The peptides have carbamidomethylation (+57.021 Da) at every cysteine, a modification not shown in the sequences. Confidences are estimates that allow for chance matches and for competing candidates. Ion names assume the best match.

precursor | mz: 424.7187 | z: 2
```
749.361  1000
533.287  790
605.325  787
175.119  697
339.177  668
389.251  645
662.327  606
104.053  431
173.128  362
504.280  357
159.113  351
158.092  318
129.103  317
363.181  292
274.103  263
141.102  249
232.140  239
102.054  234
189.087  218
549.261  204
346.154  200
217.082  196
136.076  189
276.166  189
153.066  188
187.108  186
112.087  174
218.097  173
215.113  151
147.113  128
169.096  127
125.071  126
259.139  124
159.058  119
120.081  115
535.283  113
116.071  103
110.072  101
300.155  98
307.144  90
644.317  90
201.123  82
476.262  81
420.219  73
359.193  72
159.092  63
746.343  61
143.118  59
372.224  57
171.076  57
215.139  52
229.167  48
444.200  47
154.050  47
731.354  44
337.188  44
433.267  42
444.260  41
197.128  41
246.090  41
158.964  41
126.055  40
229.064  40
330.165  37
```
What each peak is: 175.119 -> y1 | 232.140 -> y2 | 363.181 -> y3 | 476.262 -> y4 | 533.287 -> y5 | 662.327 -> y6 | 749.361 -> y7 | 187.108 -> b2 | 158.092 -> y1-NH3 | 215.113 -> y2-NH3 | 346.154 -> y3-NH3 | 644.317 -> y6-H2O | 731.354 -> y7-H2O | 169.096 -> b2-H2O | 159.113 -> a2 | 189.087 -> internal SE-CO | 217.082 -> internal SE | 274.103 -> internal SEG | 300.155 -> internal EGL | 102.054 -> imm(E) | 104.053 -> imm(M) | 112.087 -> imm(R-NH3)
Match: VSEGLMGR [almost certain, 99%]
Mods: none | Formula: C34H61N11O12S | Precursor mass error: +0.8 ppm | Explained intensity: 51% | Bond coverage: 7 of 7 | Protein: V-type ATP synthase beta chain (atpB, A0A0B7GQB5) | Residues: 82-89 | Observed mass: 847.423 Da

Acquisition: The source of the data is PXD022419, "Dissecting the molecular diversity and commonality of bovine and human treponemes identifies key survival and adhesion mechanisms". The protease used was trypsin. Spectra from Q Exactive.